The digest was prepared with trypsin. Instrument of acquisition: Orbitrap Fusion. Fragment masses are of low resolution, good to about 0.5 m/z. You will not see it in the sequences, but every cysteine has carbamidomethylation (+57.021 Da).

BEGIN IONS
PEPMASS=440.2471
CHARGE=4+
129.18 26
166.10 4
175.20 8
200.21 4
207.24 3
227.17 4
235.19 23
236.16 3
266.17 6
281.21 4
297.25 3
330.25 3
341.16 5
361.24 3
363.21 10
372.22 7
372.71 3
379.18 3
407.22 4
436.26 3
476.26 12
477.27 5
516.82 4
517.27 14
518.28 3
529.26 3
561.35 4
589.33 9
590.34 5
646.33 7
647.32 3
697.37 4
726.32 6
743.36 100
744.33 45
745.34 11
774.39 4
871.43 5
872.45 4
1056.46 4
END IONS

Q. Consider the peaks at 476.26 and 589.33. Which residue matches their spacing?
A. The spacing of 113.07 matches leucine or isoleucine (L/I), whose residue mass is 113.08.

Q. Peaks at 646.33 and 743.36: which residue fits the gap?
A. Difference 97.03, in line with proline (P) (residue mass 97.05).

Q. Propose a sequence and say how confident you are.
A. IPHQLLNAKPENVER
Conf.: 99%

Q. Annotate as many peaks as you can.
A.
| m/z | ion |
|---|---|
| 175.20 | y1 |
| 330.25 | b3-H2O |
| 363.21 | y6-H2O 2+ |
| 372.22 | y6 2+ |
| 436.26 | y7 2+ |
| 476.26 | b4 |
| 477.27 | b4 isotope |
| 517.27 | y4 |
| 518.28 | y4 isotope |
| 561.35 | a5 |
| 589.33 | b5 |
| 590.34 | b5 isotope |
| 646.33 | y5 |
| 647.32 | y5 isotope |
| 726.32 | y6-NH3 |
| 743.36 | y6 |
| 744.33 | y6 isotope |
| 774.39 | y13 2+ |
| 871.43 | y7 |
| 872.45 | y7 isotope |
| 1056.46 | y9 |